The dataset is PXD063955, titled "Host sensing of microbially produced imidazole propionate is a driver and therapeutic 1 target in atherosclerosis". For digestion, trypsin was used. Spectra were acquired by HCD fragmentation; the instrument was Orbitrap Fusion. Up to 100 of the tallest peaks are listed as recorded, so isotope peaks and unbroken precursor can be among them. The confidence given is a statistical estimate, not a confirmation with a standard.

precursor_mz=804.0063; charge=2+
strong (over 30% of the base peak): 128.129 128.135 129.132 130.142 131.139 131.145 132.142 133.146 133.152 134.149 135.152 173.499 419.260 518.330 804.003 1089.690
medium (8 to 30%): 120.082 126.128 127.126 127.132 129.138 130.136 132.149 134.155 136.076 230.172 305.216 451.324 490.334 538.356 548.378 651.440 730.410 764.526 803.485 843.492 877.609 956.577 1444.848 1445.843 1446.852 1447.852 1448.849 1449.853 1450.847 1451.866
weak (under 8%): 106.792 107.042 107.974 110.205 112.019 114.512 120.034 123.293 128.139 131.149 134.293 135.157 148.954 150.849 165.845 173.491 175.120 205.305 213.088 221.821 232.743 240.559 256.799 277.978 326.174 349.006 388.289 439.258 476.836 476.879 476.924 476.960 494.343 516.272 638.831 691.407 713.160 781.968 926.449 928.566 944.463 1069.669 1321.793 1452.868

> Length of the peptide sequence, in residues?
Length: 9 residues.

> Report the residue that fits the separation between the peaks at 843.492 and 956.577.
A residue mass of 113.084, that of leucine or isoleucine (L/I), matches the observed gap of 113.085.

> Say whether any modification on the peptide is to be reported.
The answer is yes: a TMTpro tag on the N-terminus and a TMTpro tag on K9.

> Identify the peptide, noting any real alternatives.
(tmtpro)-NVPDIIISK(tmtpro) [99%]

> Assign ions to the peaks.
135.15 = reporter | 133.15 = reporter | 133.15 = reporter | 130.14 = reporter | 419.26 = b1 | 131.14 = reporter | 134.15 = reporter | 1089.69 = y7 | 132.14 = reporter | 128.14 = reporter | 131.15 = reporter | 128.13 = reporter | 518.33 = b2 | 129.13 = reporter | 132.15 = reporter | 130.14 = reporter | 451.32 = y1 | 134.16 = reporter | 129.14 = reporter | 490.33 = a2 | 127.13 = reporter | 127.13 = reporter | 126.13 = reporter | 730.41 = b4 | 651.44 = y3 | 956.58 = b6 | 538.36 = y2 | 843.49 = b5 | 305.22 = cleaved tag | 764.53 = y4 | 877.61 = y5 | 439.26 = internal PDII | 1069.67 = b7 | 213.09 = internal PD | 326.17 = internal PDI | 131.15 = reporter | 135.16 = reporter | 128.14 = reporter

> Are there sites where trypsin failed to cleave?
Missed sites: 0.

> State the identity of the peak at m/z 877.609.
At m/z 877.609 the ion is y5, which denotes the last 5 residues (IIISK), charge 1+.